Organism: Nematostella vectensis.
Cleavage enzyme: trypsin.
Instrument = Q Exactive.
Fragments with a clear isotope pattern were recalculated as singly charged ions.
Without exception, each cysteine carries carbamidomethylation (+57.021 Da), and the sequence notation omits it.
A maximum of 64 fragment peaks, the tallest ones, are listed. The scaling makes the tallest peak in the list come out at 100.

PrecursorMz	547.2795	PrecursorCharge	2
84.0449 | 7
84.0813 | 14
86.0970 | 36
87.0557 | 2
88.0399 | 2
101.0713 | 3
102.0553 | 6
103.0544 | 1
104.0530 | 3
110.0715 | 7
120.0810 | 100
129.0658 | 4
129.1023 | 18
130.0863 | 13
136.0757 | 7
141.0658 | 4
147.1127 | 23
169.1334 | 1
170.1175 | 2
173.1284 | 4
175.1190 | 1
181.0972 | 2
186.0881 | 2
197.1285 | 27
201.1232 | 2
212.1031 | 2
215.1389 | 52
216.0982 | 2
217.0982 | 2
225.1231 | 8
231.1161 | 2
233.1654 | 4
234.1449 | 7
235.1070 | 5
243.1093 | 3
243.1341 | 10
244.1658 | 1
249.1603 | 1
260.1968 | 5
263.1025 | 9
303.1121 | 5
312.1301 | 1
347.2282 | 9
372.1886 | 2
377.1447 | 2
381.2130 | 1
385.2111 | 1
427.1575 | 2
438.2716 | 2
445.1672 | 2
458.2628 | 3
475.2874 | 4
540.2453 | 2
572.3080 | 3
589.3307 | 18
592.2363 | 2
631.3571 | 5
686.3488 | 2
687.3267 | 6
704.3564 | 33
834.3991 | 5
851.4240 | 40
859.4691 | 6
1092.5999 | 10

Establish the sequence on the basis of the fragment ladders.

Precursor m/z = 547.2795, charge = 2+, neutral mass = 1092.544 Da.

y-ion series, C-terminus onward, starting at 19.018 (water plus a proton):
y1 147.1127: +128.0949 = K
y2 260.1968: +113.0841 = L/I
y3 347.2282: +87.0314 = S
y4 475.2874: +128.0592 = Q
y5 589.3307: +114.0433 = N
y6 704.3564: +115.0257 = D
y7 851.4240: +147.0676 = F
From the end of the y ladder to the whole peptide (MH+): 242.13 = a gap, perhaps E + L/I, or K + N

These steps get as far as [242.13 Da]FDNQSLK, leaving the gaps open. L is written for L/I.

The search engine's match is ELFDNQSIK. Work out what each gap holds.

EL accounts for the 242.13 gap (calc. 242.127).
Its calculated mass is 1092.545 Da, and the precursor gives 1092.544.

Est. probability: 0.99
Fragment assignments:
120.0810,F immonium
215.1389,a2
851.4240,y7
86.0970,L/I immonium
704.3564,y6
147.1127,y1
589.3307,y5
129.1023,y1-H2O
84.0813,K-NH3 immonium
130.0863,y1-NH3
243.1341,b2
263.1025,internal FD
347.2282,y3
225.1231,b2-H2O
84.0449,E-H2O immonium
102.0553,a1
687.3267,y6-NH3
235.1070,internal FD-CO
834.3991,y7-NH3
260.1968,y2
173.1284,internal SI-CO
475.2874,y4
458.2628,y4-NH3
572.3080,y5-NH3
243.1093,internal NQ
101.0713,Q immonium
87.0557,N immonium
201.1232,internal SI
372.1886,b3-H2O
216.0982,internal QS
445.1672,internal DNQS
88.0399,D immonium
377.1447,internal FDN
686.3488,y6-H2O